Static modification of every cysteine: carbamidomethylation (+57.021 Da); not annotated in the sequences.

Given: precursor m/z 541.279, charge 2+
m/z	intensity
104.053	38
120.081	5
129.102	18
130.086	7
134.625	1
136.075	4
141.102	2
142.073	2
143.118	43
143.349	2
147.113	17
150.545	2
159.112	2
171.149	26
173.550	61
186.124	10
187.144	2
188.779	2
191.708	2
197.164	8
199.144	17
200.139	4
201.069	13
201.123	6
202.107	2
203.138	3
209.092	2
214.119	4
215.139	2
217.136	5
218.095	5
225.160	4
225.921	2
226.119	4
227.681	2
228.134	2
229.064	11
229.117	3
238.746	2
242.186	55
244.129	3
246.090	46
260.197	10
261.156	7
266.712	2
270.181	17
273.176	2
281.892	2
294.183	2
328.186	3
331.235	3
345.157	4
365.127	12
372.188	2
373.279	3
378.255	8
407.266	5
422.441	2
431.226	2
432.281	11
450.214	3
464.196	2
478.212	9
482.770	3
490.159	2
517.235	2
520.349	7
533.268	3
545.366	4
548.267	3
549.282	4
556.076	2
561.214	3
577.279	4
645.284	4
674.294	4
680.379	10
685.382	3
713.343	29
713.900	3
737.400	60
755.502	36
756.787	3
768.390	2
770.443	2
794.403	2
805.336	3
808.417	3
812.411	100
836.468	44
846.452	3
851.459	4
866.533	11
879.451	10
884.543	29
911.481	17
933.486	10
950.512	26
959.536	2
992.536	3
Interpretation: MNVGCFIIK
How sure: 99%
Elemental formula: C48H80N12O12S2; Calculated mass: 1080.5460 Da; Share of listed intensity explained: 39%; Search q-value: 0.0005; Source protein: Adhesion G protein-coupled receptor E1 (Adgre1, Q61549); Species: Mus musculus; Measured neutral mass: 1080.543 Da; Residues whose order the peaks leave open: none
Ions assigned: 737.40 is y6, 242.19 is y2-H2O, 246.09 is b2, 836.47 is y7, 104.05 is imm. M, 950.51 is y8, 129.10 is y1-H2O, 147.11 is y1, 365.13 is internal-GCF, 229.06 is b2-NH3, 260.20 is y2, 933.49 is y8-NH3, 680.38 is y5, 478.21 is internal-GCFI, 130.09 is y1-NH3, 520.35 is y4, 218.10 is a2, 120.08 is imm. F, 345.16 is b3, 373.28 is y3, 805.34 is b7-NH3, 464.20 is internal-VGCF

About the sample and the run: Sample: Mus musculus. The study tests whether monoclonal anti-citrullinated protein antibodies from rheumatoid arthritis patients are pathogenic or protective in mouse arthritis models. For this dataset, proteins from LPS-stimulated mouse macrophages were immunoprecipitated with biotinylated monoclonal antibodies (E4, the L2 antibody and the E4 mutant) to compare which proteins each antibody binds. Experimental condition: material: macrophage protein extract; treatment: LPS stimulation overnight; dose: 500 ng/ml LPS; extract: immunoprecipitation with biotinylated monoclonal antibody. The proteins had been digested by trypsin. MS/MS on Orbitrap Fusion Lumos, fragmentation by HCD.